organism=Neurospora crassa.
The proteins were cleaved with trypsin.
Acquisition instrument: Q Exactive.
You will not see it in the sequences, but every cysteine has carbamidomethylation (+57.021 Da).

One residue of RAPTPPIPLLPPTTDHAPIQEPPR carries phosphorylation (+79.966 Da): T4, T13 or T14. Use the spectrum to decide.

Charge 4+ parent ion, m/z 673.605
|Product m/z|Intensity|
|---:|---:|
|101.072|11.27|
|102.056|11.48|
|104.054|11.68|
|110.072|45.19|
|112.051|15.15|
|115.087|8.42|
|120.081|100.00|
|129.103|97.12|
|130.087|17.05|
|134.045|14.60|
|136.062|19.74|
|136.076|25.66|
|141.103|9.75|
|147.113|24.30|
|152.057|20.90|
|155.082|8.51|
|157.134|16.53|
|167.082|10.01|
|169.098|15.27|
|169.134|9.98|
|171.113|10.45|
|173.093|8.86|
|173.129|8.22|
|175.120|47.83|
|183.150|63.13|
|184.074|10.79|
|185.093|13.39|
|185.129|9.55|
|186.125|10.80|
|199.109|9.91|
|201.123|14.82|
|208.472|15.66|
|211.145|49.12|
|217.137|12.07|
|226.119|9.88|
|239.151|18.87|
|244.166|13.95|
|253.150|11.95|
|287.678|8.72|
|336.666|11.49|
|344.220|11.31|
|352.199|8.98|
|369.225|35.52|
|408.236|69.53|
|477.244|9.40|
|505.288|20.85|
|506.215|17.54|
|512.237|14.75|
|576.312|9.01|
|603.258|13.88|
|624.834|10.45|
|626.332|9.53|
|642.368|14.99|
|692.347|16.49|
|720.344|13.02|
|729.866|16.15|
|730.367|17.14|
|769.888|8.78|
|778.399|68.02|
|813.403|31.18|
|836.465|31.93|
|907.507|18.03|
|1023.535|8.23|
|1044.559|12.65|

What is seen for b4 at 506.215, y14 2+ at 778.399 and b7 at 813.403 fits T4 and does not fit T13. When tested against b4 at 506.215, y14 2+ at 778.399 and b7 at 813.403, the placement at T4 holds and the placement at T14 does not. The location is T4: RAPT(+79.97)PPIPLLPPTTDHAPIQEPPR.

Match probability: 99%
Peak annotations:
m/z 175.120: y1
m/z 369.225: y3
m/z 626.332: y5
m/z 836.465: y7
m/z 907.507: y8
m/z 1044.559: y9
m/z 729.866: y13 2+
m/z 778.399: y14 2+
m/z 506.215: b4
m/z 603.258: b5
m/z 813.403: b7
m/z 1023.535: b9
m/z 352.199: y3-NH3
m/z 769.888: y14-NH3 2+
m/z 408.236: b4-H3PO4
m/z 505.288: b5-H3PO4
m/z 253.150: b5-H3PO4 2+
m/z 512.237: int PPTTD
m/z 101.072: immonium Q
m/z 102.056: immonium E
m/z 110.072: immonium H
m/z 730.367: y13 2+ isotope